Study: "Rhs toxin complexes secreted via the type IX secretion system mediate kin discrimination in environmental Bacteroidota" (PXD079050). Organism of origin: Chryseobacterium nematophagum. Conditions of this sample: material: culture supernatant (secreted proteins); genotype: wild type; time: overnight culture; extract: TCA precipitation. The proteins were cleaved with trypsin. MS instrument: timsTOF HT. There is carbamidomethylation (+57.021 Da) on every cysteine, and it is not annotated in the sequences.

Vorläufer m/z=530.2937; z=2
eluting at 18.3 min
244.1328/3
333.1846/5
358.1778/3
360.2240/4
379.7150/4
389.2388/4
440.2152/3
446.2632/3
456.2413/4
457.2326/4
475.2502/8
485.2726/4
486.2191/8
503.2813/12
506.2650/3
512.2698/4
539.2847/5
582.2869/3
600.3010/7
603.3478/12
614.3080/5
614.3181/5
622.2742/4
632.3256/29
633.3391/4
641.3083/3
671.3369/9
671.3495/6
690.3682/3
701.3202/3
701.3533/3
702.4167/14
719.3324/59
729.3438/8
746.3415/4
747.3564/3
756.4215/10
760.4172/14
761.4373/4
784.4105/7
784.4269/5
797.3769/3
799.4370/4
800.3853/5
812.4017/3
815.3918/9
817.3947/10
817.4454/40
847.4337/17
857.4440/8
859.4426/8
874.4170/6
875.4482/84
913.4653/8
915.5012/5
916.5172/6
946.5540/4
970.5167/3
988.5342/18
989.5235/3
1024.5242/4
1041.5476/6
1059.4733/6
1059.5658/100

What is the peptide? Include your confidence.
AIDKEGGLEK (prob. 99%)

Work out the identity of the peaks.
389.2388,y3
446.2632,y4
457.2326,b9++
485.2726,y5-H2O
503.2813,y5
539.2847,b5-H2O
614.3181,b6
632.3256,y6
671.3369,b7
756.4215,a8
760.4172,y7
784.4269,b8
857.4440,y8-H2O
875.4482,y8
913.4653,b9
970.5167,y9-H2O
988.5342,y9
1059.5658,parent